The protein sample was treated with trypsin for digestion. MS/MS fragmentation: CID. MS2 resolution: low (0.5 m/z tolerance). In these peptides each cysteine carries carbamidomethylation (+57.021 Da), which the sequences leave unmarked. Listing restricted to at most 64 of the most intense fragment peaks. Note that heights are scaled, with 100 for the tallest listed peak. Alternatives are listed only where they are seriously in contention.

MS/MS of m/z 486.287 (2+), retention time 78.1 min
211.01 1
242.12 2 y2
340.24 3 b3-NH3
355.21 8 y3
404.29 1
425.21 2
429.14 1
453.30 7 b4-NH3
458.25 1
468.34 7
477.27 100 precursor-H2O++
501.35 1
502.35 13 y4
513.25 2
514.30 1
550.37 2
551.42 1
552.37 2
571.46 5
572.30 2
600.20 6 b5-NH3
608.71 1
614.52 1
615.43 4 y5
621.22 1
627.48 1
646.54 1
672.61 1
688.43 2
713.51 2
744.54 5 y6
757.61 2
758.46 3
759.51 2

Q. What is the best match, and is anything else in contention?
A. QVELFLSK[Label:13C(6)15N(2)] (prob. 0.99)

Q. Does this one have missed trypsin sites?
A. Count: 0.

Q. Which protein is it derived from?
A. Para-aminobenzoate synthase component II (pabA, A0A0H3K6Q7), residues 181 to 188.

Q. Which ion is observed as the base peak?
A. The ion precursor-H2O++ gives the peak at m/z 477.27; it corresponds to the whole peptide after loss of water.